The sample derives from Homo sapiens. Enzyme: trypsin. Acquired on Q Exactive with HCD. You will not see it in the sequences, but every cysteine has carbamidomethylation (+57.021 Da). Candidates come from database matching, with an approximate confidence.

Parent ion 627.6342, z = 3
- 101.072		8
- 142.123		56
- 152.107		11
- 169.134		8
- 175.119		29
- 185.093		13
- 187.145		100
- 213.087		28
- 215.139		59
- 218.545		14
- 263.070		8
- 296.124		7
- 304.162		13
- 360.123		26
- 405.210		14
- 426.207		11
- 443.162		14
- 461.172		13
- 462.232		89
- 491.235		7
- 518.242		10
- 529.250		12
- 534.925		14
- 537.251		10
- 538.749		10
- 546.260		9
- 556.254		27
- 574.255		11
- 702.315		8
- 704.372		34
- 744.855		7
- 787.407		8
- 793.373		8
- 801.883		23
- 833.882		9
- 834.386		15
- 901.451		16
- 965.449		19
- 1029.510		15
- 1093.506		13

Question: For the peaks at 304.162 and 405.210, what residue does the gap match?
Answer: Gap: 101.048 | Match: threonine (T) | Residue mass: 101.048

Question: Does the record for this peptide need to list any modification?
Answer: Yes, report oxidation on M5, oxidation on M10 and a diglycine remnant of ubiquitin on K11.

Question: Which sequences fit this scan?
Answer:
1. ITPDM(ox)TLQNM(ox)K(gg)GTER [99%]

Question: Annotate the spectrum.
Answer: 101.072 Q immonium, 175.119 y1, 185.093 internal PD-CO, 187.145 a2, 213.087 internal PD, 215.139 b2, 263.070 internal DM(ox), 304.162 y2, 360.123 internal PDM(ox), 405.210 y3, 426.207 y6^2+, 461.172 internal TPDM(ox), 462.232 y4, 538.749 y8-NH3^2+, 546.260 a5, 556.254 y13^3+, 574.255 b5, 702.315 internal PDM(ox)TLQ, 704.372 y5, 787.407 y6-CH4SO, 801.883 y13-CH4SO^2+, 833.882 y13^2+, 834.386 y6-NH3, 901.451 y7-CH4SO, 965.449 y7, 1029.510 y8-CH4SO, 1093.506 y8